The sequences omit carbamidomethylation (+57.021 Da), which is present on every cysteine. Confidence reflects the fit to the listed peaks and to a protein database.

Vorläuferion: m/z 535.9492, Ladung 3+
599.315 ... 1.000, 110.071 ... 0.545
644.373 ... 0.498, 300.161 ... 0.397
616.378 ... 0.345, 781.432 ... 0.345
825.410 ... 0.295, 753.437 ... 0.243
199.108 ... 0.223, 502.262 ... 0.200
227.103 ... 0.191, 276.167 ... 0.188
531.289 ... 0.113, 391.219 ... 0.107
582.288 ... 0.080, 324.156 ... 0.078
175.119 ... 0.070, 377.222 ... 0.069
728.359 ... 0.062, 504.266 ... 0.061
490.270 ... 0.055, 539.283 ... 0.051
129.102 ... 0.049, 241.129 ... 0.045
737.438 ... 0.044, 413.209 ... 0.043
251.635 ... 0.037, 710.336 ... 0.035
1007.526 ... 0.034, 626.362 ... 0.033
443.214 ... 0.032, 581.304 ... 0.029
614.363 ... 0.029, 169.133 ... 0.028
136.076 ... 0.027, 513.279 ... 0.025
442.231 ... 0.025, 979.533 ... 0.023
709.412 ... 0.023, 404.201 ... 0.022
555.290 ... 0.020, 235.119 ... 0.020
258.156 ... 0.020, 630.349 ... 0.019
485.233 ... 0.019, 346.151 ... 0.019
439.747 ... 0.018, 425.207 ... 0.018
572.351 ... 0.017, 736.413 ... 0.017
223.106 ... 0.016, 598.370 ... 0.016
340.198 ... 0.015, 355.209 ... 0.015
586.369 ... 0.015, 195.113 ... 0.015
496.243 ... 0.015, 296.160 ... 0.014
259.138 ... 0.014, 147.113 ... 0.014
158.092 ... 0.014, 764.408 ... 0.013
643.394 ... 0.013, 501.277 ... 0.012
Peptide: TRVSSLHPEPPETR (99%)
Modified residues: none; Elemental formula: C68H112N22O23; Explained intensity: 89%; Precursor neutral mass: 1604.826 Da; Residues whose order the peaks leave open: T1-R2, V3-S5, P11-E12
Peak identities: 110.071 [immonium H], 158.092 [y1-NH3], 175.119 [y1], 195.113 [internal PP], 199.108 [internal PE-CO], 227.103 [internal PE], 235.119 [internal HP], 241.129 [b2-NH3], 251.635 [y4^2+], 258.156 [b2], 259.138 [y2-NH3], 276.167 [y2], 300.161 [y5^2+], 324.156 [internal PEP], 340.198 [b3-NH3], 391.219 [b7^2+], 404.201 [y7-H2O^2+], 413.209 [y7^2+], 439.747 [b8^2+], 485.233 [y4-NH3], 502.262 [y4], 504.266 [b9^2+], 513.279 [b5-H2O], 531.289 [b5], 581.304 [y5-H2O], 582.288 [y5-NH3], 599.315 [y5], 616.378 [a6], 626.362 [b6-H2O], 644.373 [b6], 728.359 [y6], 753.437 [a7], 764.408 [b7-NH3], 781.432 [b7], 825.410 [y7], 979.533 [a9], 1007.526 [b9]

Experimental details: Recorded for this sample: run type: standard. The technique used to fragment the peptides was HCD. No biological sample was used; the peptides were synthesised.